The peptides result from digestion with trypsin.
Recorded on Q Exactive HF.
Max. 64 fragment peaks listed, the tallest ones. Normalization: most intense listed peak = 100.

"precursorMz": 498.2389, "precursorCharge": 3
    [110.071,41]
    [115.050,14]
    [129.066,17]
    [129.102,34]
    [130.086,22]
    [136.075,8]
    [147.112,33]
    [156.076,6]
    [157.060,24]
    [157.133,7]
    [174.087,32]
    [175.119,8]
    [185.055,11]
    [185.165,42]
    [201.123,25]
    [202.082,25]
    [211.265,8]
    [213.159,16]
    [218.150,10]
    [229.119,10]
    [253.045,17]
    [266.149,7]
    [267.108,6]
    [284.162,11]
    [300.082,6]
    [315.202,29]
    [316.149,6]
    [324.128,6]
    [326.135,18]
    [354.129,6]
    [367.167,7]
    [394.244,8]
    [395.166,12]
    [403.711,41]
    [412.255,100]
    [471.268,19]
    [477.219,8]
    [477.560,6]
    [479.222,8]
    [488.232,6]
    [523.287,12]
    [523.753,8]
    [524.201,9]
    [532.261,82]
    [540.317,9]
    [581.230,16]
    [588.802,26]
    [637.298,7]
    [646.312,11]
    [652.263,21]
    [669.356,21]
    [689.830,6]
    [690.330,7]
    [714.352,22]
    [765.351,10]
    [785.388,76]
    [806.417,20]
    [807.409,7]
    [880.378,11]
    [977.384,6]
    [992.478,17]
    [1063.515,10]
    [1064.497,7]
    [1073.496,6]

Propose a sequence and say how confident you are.
NSDLAGEHEQPPAK
Conf.: high

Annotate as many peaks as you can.
110.07 → Imm-H
129.07 → internal AG
129.10 → y1-18
130.09 → y1-17
147.11 → y1
174.09 → a2
185.06 → b2-17
201.12 → y2-17
202.08 → b2
218.15 → y2
229.12 → internal DL
266.15 → internal PPA
267.11 → internal EH
300.08 → b3-17
315.20 → y3
316.15 → internal SDL
324.13 → internal GEH
394.24 → y4-18
395.17 → internal HEQ
403.71 → y7(2+)
412.26 → y4
488.23 → y9-17(2+)
523.29 → y5-17
523.75 → y10-17(2+)
532.26 → y10(2+)
540.32 → y5
588.80 → y11(2+)
646.31 → y12(2+)
669.36 → y6
689.83 → y13(2+)
690.33 → y13(2+) 13C
806.42 → y7
992.48 → y9
1063.52 → y10

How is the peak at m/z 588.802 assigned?
Peak m/z 588.802 -> y11(2+): the last 11 residues (LAGEHEQPPAK), charge 2+.

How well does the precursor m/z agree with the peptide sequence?
Calculated m/z 498.2391 implies an error of -0.3 ppm.

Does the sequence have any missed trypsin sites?
Missed sites: 0.

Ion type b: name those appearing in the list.
b2.